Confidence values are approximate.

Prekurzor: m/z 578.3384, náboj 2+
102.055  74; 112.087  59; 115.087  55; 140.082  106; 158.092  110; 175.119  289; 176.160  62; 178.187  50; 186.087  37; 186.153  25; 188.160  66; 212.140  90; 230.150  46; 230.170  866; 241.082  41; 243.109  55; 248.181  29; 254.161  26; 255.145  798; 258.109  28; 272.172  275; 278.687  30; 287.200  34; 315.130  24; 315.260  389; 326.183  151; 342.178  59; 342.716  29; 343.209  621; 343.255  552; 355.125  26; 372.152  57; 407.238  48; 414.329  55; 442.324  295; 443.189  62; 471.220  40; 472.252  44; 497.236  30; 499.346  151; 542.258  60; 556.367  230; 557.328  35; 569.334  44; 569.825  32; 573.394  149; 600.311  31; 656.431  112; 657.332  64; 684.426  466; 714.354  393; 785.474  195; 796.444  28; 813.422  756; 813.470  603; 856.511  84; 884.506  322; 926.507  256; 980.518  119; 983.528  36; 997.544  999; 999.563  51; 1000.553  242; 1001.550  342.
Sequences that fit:
- [TMT6plex]-IVGGQEAPR (prob. 0.99)
PTMs: a TMT 6/10/11-plex tag on the N-terminus
Error: +1.0 ppm
Share of listed intensity explained: 73%
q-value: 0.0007
Peptide ends: one end was not made by the enzyme
Order not shown by the fragments: none
Fragment matches:
102.055  74 <immonium E>; 112.087  59 <immonium R-NH3>; 115.087  55 <unknown>; 140.082  106 <unknown>; 158.092  110 <y1-NH3>; 175.119  289 <y1>; 176.160  62 <unknown>; 178.187  50 <unknown>; 186.087  37 <int(GQ)>; 186.153  25 <unknown>; 188.160  66 <unknown>; 212.140  90 <unknown>; 230.150  46 <unknown>; 230.170  866 <whole tag>; 241.082  41 <unknown>; 243.109  55 <int(GGQ)>; 248.181  29 <unknown>; 254.161  26 <y2-H2O>; 255.145  798 <y2-NH3>; 258.109  28 <int(QE)>; 272.172  275 <y2>; 278.687  30 <unknown>; 287.200  34 <unknown>; 315.130  24 <int(GQE)>; 315.260  389 <a1>; 326.183  151 <y3-NH3>; 342.178  59 <int(VGGQ)>; 342.716  29 <unknown>; 343.209  621 <y3>; 343.255  552 <b1>; 355.125  26 <unknown>; 372.152  57 <int(GGQE)>; 407.238  48 <unknown>; 414.329  55 <a2>; 442.324  295 <b2>; 443.189  62 <unknown>; 471.220  40 <unknown>; 472.252  44 <y4>; 497.236  30 <unknown>; 499.346  151 <b3>; 542.258  60 <unknown>; 556.367  230 <b4>; 557.328  35 <unknown>; 569.334  44 <precursor-H2O^2+>; 569.825  32 <precursor-NH3^2+>; 573.394  149 <unknown>; 600.311  31 <y5>; 656.431  112 <a5>; 657.332  64 <y6>; 684.426  466 <b5>; 714.354  393 <y7>; 785.474  195 <a6>; 796.444  28 <b6-NH3>; 813.422  756 <y8>; 813.470  603 <b6>; 856.511  84 <a7>; 884.506  322 <b7>; 926.507  256 <unknown>; 980.518  119 <unknown>; 983.528  36 <unknown>; 997.544  999 <unknown>; 999.563  51 <unknown>; 1000.553  242 <unknown>; 1001.550  342 <unknown>.

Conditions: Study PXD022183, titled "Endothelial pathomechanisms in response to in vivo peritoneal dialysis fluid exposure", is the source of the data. Taxon: Homo sapiens. The enzyme used for digestion was trypsin. The spectra come from Q Exactive, and fragmentation was by HCD.